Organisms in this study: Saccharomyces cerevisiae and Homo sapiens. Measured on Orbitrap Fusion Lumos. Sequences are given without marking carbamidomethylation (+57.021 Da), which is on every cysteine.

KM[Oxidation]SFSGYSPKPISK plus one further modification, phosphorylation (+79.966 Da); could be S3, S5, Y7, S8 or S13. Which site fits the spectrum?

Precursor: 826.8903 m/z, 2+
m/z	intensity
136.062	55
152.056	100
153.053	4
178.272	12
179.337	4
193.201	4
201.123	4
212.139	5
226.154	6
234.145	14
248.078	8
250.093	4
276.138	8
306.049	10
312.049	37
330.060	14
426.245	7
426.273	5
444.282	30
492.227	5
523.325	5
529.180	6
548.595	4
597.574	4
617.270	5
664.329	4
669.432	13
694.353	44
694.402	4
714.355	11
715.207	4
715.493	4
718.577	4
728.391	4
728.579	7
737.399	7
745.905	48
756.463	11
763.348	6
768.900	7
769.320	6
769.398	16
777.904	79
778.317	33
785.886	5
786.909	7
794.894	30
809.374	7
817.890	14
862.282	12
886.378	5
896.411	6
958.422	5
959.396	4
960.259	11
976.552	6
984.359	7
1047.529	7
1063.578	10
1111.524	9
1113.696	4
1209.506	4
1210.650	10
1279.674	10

Supporting ion data: y10 at 1063.578 and y11 at 1210.650. Fit: S3, not S5. It is S3, and not Y7, that fits y9 at 976.552, y10 at 1063.578 and y11 at 1210.650. The assignment to S3 agrees with y7 at 756.463, y10 at 1063.578 and y11 at 1210.650, while the assignment to S8 does not. The site is S3, and the peptide is written KM[Oxidation]S[Phospho]FSGYSPKPISK.

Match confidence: 0.99
Fragment annotation: 777.904 -> precursor-98(2+); 794.894 -> precursor-64(2+); 444.282 -> y4; 817.890 -> precursor-18(2+); 234.145 -> y2; 669.432 -> y6; 756.463 -> y7; 1210.650 -> y11; 1279.674 -> y12-98; 1063.578 -> y10; 1111.524 -> b10-98; 276.138 -> b2; 984.359 -> b8; 976.552 -> y9; 426.273 -> y4-18; 492.227 -> b4-98; 212.139 -> b2-64; 523.325 -> internal PKPIS; 886.378 -> b8-98; 1209.506 -> b10